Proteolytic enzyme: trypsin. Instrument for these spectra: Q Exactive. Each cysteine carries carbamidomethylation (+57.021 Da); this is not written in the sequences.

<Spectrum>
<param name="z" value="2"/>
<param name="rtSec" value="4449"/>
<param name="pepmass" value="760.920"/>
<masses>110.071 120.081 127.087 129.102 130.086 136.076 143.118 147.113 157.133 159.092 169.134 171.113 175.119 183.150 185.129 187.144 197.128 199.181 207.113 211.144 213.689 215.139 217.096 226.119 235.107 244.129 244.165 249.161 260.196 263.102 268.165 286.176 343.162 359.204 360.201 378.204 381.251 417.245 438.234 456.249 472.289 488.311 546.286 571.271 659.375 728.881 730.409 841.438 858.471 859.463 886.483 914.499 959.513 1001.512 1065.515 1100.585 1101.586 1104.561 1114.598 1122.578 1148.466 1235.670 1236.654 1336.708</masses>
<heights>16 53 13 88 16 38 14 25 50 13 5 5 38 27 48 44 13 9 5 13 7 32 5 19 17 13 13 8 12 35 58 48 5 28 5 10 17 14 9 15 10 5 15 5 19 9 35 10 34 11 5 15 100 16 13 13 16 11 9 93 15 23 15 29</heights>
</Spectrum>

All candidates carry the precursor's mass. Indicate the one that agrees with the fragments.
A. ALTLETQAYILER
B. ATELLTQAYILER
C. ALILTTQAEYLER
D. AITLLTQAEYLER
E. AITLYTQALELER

Choice E, AITLYTQALELER. Number of matched b and y ions: 7 for A, 2 for B, 4 for C, 7 for D and 12 for E.

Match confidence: confident, 99%
Ion assignments: 136.076 = Imm-Y; 157.133 = a2; 175.119 = y1; 185.129 = b2; 187.144 = int IT-CO; 197.128 = int IT-H2O; 215.139 = int IT; 268.165 = b3-H2O; 286.176 = b3; 378.204 = int TLY; 381.251 = b4-H2O; 417.245 = y3; 546.286 = y4; 659.375 = y5; 730.409 = y6; 841.438 = y7-NH3; 858.471 = y7; 959.513 = y8; 1104.561 = y9-H2O; 1122.578 = y9; 1235.670 = y10; 1336.708 = y11
Further peaks fit a co-eluting peptide: FDVPISDM(+15.99)EKWTNNLLPSR (3+, m/z 760.04): 263.102 = b2; 359.204 = y3; 472.289 = y4; 914.499 = y8; 1100.585 = y9